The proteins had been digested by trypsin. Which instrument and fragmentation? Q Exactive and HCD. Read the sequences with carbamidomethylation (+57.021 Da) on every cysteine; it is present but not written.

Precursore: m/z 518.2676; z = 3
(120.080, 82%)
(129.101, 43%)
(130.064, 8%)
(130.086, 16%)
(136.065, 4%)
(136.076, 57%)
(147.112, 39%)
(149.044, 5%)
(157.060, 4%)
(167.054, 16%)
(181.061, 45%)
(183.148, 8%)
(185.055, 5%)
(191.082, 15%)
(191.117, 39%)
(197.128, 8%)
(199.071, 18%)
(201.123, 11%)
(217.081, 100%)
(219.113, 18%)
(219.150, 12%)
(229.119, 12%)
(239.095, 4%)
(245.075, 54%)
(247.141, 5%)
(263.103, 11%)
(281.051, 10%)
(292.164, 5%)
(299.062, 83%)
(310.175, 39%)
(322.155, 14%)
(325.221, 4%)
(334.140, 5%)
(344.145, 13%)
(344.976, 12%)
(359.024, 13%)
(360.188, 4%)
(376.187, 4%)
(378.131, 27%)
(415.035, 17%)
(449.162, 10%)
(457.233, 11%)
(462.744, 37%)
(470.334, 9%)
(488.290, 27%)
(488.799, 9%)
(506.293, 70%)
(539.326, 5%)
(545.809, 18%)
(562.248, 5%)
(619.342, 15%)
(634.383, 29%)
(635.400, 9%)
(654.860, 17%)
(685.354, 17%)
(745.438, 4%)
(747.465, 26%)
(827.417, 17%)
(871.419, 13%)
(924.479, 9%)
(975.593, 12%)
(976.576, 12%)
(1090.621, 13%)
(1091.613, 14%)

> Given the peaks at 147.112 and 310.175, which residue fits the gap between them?
Gap 163.063: tyrosine (Y), residue mass 163.063.

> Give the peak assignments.
| m/z | ion |
|---|---|
| 147.112 | y1+ +K |
| 310.175 | y2+ +Y |
| 506.293 | y4+ +PV |
| 634.383 | y5+ +K |
| 747.465 | y6+ +L |
| 975.593 | y8+ +DL |
| 488.290 | y8++ |
| 1090.621 | y9+ +D |
| 545.809 | y9++ |
| 619.342 | y10++ +F |
| 654.860 | y11++ +A |
| 245.075 | b2+ +DE |
| 129.101 | y1-H2O+ |
| 130.086 | y1-NH3+ |
| 292.164 | y2-H2O+ |
| 217.081 | a2+ |
| 191.117 | int(AF-CO) |
| 197.128 | int(PV) |
| 201.123 | int(DL-CO) |
| 219.113 | int(AF) |
| 229.119 | int(DL) |
| 263.103 | int(FD) |
| 325.221 | int(KPV) |
| 334.140 | int(AFD) |
| 344.145 | int(DDL) |
| 360.188 | int(PVY) |
| 378.131 | int(FDD) |
| 449.162 | int(AFDD) |
| 120.080 | imm. F |
| 136.076 | imm. Y |

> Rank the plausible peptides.
- DEAFDDLLKPVYK [99%]

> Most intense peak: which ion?
That's a2+ at m/z 217.081, in other words the first 2 residues (DE), charge 1+, minus CO.

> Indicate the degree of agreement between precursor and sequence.
The computed m/z is 518.2680; the error is therefore -0.7 ppm.

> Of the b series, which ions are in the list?
b2.